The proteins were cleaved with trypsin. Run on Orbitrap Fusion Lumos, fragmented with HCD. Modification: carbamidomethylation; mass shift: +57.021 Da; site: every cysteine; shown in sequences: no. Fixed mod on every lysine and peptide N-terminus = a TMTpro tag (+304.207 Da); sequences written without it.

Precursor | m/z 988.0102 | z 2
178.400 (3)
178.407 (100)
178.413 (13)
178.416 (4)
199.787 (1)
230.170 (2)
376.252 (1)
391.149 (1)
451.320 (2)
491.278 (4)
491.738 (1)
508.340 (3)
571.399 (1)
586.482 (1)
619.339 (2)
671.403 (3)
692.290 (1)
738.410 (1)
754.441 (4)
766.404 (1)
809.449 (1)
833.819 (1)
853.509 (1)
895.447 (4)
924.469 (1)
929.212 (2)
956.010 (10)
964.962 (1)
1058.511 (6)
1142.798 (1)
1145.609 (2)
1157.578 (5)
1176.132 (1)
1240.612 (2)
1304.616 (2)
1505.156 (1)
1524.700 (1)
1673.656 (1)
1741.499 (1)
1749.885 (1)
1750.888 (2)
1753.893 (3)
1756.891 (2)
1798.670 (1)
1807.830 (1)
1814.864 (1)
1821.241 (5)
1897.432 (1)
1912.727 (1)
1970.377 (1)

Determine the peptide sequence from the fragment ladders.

Precursor (2+) at m/z 988.0102: neutral mass 1974.006 Da.

y series | from C-terminus | start H2O + H+ (19.018):
y1 451.320: +432.302 = K(+304.21)
y2 508.340: +57.020 = G
y3 671.403: +163.063 = Y
Mass difference, last y ion to MH+: 1303.61 = a stretch of undetermined residues

Start at 1.007 (a proton) and follow the b series from the N-terminus:
b1 376.252: +375.245 = A with the terminal +304.21
b2 491.278: +115.026 = D
b3 619.339: +128.061 = Q
b4 766.404: +147.065 = F
b5 895.447: +129.043 = E
b6 1058.511: +163.064 = Y
b7 1157.578: +99.067 = V
b8 1304.616: +147.038 = M(+15.99)
b10 1524.700: +220.084 = a gap that may be G + Y (this step gives no order)
Remainder from the last b ion to MH+ minus water: 432.30 = K(+304.21)

Matched peptide: ADQFEYVM[+15.9949]YGK. Calculated mass: 1974.005 Da.

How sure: 99%
Explained peaks:
  451.320 y1
  508.340 y2
  671.403 y3
  376.252 b1
  491.278 b2
  619.339 b3
  766.404 b4
  895.447 b5
  1058.511 b6
  1157.578 b7
  1304.616 b8
  1524.700 b10
  754.441 y4-CH4SO
  853.509 y5-CH4SO
  1145.609 y7-CH4SO
  1240.612 b8-CH4SO
  738.410 a4
  956.010 precursor-CH4SO^2